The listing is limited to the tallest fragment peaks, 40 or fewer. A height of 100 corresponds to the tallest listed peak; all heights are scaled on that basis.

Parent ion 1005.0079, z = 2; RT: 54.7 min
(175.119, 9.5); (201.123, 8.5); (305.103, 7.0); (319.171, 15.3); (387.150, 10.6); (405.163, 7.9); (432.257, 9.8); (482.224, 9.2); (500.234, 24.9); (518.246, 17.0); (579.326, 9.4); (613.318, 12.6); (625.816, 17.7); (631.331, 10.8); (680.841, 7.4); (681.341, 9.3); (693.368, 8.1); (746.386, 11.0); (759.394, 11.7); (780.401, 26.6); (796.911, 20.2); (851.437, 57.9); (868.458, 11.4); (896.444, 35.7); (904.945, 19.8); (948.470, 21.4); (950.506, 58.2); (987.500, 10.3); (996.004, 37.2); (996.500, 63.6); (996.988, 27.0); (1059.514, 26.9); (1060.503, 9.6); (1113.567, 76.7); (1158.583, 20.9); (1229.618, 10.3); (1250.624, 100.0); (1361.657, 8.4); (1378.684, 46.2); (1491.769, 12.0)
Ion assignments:
175.119 → y(1)
319.171 → y(3)
432.257 → y(4)
579.326 → y(5)
693.368 → y(6)
780.401 → y(7)
851.437 → y(8)
950.506 → y(9)
1113.567 → y(10)
1250.624 → y(11)
625.816 → y(11)^2+
1378.684 → y(12)
1491.769 → y(13)
746.386 → y(13)^2+
796.911 → y(14)^2+
904.945 → y(16)^2+
948.470 → y(17)^2+
201.123 → b(2)
518.246 → b(5)
631.331 → b(6)
759.394 → b(7)
896.444 → b(8)
1059.514 → b(9)
1158.583 → b(10)
1229.618 → b(11)
1361.657 → y(12)-NH3
680.841 → y(12)-H2O^2+
681.341 → y(12)-NH3^2+
500.234 → b(5)-H2O
613.318 → b(6)-H2O
868.458 → a(8)
996.004 → prec-H2O^2+
996.500 → prec-NH3^2+
405.163 → int. SSET
Assignment: ISSETLQHYVASNFLSGR (0.99)
Mods: none; Formula: C88H137N25O29; Matched intensity: 92%; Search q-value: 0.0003; Protein: Cytochrome b-c1 complex subunit 2, mitochondrial (PSYICH_LOCUS1411, A0A9P0G6Y1); Organism: Psylliodes chrysocephalus; Precursor neutral mass: 2008.001 Da

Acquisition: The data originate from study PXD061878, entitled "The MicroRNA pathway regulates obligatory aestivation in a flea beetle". Taxonomy: Psylliodes chrysocephalus. Whole bodies of four females pooled, urea/thiourea extraction, chloroform/methanol precipitation, trypsin digestion in RapiGest, C18 StageTip cleanup; nano-LC reversed phase on Q Exactive HF, data-dependent top-10 HCD, label-free quantification in MaxQuant. Experimental condition: material: whole body, adult females (pool of 4). Enzyme used for proteolysis: trypsin. Fragmented using HCD.